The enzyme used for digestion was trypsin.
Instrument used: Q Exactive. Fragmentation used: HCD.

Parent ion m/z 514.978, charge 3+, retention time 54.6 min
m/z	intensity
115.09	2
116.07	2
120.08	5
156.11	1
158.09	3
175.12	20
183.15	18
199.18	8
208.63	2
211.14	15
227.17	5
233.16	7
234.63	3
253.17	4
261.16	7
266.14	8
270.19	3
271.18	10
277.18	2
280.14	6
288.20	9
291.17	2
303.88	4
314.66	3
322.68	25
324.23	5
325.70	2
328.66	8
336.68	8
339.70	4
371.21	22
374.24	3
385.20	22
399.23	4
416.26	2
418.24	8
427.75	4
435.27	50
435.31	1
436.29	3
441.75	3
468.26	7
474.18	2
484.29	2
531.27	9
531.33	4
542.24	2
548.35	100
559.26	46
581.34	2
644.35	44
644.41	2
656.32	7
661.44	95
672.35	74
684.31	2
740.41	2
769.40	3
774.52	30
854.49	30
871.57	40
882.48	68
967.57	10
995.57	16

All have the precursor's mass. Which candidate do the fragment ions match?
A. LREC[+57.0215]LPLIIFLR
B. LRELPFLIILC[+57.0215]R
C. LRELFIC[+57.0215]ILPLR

Which one? A, LREC[+57.0215]LPLIIFLR. Series b and y, matched ions: 19 for A, 5 for B and 4 for C.

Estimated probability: 0.99
Ions assigned: y4 = 548.35, y5 = 661.44, b5 = 672.35, b7 = 882.48, y3 = 435.27, b4 = 559.26, a5 = 644.35, y7 = 871.57, a7 = 854.49, y6 = 774.52, b6^2 = 385.20, y1 = 175.12, int(LP-CO) = 183.15, b8 = 995.57, int(LP) = 211.14, a8 = 967.57, y2-NH3 = 271.18, y2 = 288.20, a4 = 531.27, y3-NH3 = 418.24, b5^2 = 336.68, int(LI-CO) = 199.18, int(IF-CO) = 233.16, int(IF) = 261.16, b4^2 = 280.14, int(LI) = 227.17, int(LPL) = 324.23, immonium F = 120.08, b2-NH3 = 253.17, y4-NH3 = 531.33, b3 = 399.23, y7^2 = 436.29, b6 = 769.40, int(IIF) = 374.24, b7^2 = 441.75, y1-NH3 = 158.09, b2 = 270.19, b4-NH3 = 542.24, y5-NH3 = 644.41